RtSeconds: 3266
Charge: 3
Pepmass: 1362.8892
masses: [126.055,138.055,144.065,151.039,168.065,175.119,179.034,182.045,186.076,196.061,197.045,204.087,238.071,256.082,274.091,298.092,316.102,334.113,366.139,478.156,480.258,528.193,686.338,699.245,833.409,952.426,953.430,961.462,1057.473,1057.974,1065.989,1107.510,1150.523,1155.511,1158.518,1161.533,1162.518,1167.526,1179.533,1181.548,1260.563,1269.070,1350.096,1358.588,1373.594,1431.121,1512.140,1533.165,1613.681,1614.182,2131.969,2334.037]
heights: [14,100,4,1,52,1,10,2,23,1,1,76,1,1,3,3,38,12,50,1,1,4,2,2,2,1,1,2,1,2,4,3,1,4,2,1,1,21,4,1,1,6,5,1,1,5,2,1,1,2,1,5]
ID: AVEEKEFQSMPNC(cam)TSAFR carrying about 1956 Da of N-glycan of unsettled composition [0.90]
Precursor neutral mass: 4085.646 Da
Labelled peaks: 138.06 is HexNAc fragment oxonium, 144.07 is HexNAc fragment oxonium, 168.07 is HexNAc-2H2O oxonium, 175.12 is y1, 186.08 is HexNAc-H2O oxonium, 204.09 is HexNAc oxonium, 366.14 is HexHexNAc oxonium, 480.26 is y4, 528.19 is Hex2HexNAc oxonium, 686.34 is b6, 833.41 is b7, 952.43 is y8, 953.43 is y8 13C, 961.46 is b8, 1065.99 is Y0^2, 1161.53 is b10-18, 1162.52 is b10-17, 1167.53 is Y1^2, 1179.53 is b10, 1269.07 is Y2^2, 1350.10 is Y3^2, 1373.59 is b12-17, 1431.12 is Y4^2, 1512.14 is Y5^2, 2334.04 is Y1

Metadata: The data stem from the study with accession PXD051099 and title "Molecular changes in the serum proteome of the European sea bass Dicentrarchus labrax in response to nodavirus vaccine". The sample material stems from Dicentrarchus labrax. The study characterises the serum proteome of European sea bass by shotgun proteomics and compares serum from fish vaccinated against red-spotted grouper nervous necrosis nodavirus (RGNNV) with serum from unvaccinated fish. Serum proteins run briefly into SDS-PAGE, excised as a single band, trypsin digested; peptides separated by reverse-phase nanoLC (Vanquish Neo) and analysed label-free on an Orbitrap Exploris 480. Experimental condition: material: blood serum. The digest was prepared with trypsin. Instrument | Orbitrap Exploris 480.